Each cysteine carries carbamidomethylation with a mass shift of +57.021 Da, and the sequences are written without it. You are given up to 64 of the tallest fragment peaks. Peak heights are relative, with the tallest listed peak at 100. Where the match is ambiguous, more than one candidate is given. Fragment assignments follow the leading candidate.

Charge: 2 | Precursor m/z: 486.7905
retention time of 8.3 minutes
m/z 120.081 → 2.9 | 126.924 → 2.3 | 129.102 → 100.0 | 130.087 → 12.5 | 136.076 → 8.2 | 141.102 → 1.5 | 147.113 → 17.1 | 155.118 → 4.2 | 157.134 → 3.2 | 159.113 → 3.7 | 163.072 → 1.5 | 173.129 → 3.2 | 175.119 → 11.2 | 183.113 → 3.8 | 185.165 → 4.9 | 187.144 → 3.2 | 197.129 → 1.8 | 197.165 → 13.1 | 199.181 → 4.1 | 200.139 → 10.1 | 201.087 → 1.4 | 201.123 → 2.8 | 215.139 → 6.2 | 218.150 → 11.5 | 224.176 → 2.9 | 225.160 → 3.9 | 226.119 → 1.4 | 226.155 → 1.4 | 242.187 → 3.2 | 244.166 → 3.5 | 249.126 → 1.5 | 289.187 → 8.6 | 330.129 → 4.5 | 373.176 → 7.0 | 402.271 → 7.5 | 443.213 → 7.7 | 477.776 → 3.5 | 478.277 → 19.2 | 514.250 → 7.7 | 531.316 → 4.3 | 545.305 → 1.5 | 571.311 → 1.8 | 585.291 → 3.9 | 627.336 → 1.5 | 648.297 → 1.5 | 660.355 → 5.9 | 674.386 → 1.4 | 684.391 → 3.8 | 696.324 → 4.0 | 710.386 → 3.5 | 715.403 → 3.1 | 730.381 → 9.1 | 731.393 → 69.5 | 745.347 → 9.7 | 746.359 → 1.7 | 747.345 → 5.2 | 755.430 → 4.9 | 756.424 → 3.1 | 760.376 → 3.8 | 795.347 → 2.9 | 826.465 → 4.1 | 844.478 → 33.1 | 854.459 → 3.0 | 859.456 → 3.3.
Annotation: y1-H2O (129.102), y1-NH3 (130.087), y1 (147.113), y2-H2O (200.139), int. AE (201.087), y2-NH3 (201.123), y2 (218.150), b2-H2O (224.176), b2-NH3 (225.160), b2 (242.187), y3 (289.187), int. AEE (330.129), y4 (402.271), int. IAEE (443.213), p-NH3^2 (478.277), y5 (531.316), b5 (571.311), y6 (660.355), b6 (684.391), y7 (731.393), b7 (755.430), b8 (826.465), y8 (844.478)
Best hit: KIAEEIAAK (high)
Modified residues: none
Calculated mass: 971.5651 Da
Error: +1.3 ppm
Explained intensity: 67%
Backbone bonds with an ion: 8 of 8
Observed mass: 971.566 Da
Order not fixed by the main ion series: none

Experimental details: The protease used was trypsin. The experiment used HCD for fragmentation.